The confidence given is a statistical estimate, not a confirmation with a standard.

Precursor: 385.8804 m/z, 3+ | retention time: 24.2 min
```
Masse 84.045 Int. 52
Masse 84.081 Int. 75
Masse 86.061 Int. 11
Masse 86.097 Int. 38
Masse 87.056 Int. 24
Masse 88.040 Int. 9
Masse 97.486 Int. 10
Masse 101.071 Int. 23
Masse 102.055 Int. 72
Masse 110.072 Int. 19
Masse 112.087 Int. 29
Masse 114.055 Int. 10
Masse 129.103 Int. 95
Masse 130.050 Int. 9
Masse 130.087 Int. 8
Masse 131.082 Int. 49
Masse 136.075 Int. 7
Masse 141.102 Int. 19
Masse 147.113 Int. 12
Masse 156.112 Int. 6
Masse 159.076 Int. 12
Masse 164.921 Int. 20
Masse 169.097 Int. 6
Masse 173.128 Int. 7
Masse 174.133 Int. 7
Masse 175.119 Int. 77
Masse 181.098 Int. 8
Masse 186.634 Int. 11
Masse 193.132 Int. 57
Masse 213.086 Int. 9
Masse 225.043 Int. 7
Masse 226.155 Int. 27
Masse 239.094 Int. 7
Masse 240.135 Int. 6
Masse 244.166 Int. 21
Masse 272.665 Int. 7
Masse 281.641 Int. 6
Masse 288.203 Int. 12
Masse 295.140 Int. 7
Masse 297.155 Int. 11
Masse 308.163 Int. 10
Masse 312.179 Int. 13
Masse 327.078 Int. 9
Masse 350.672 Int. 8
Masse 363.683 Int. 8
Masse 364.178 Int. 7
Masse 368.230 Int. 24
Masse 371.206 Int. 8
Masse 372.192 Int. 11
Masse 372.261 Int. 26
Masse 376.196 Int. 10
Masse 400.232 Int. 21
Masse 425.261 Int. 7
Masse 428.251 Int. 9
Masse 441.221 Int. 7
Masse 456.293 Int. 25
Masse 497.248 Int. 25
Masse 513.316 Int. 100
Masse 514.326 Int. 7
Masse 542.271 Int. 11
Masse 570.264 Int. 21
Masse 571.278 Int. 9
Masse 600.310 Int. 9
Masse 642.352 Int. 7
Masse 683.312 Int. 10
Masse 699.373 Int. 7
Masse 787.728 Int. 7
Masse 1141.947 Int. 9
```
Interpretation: RKDNEGAPLR - 99%
Modified residues: none
Molecular formula: C47H82N18O16
Precursor mass error: +3.2 ppm
Matched intensity: 50%
Bonds covered: 7 of 9
Source protein: Protein SAN1 (SAN1, P22470)
Location: 199-208
Precursor neutral mass: 1154.619 Da
Order taken from the database: R1-D3
Ions assigned: 84.05: imm E-H2O | 84.08: imm K-NH3 | 86.10: imm L/I | 87.06: imm N | 88.04: imm D | 102.06: imm E | 112.09: imm R-NH3 | 175.12: y1 | 193.13: y3^2 | 288.20: y2 | 350.67: b6^2 | 368.23: y3-NH3 | 400.23: b3 | 456.29: y4 | 497.25: b4-NH3 | 513.32: y5 | 642.35: y6 | 683.31: b6-NH3

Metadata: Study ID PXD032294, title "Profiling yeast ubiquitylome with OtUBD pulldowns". organism=Saccharomyces cerevisiae. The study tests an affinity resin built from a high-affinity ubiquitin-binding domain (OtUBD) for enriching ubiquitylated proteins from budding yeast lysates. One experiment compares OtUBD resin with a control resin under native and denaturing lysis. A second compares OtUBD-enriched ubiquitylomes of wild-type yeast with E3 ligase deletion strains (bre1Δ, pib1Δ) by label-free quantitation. Protease for the digest: trypsin. MS used: Q Exactive.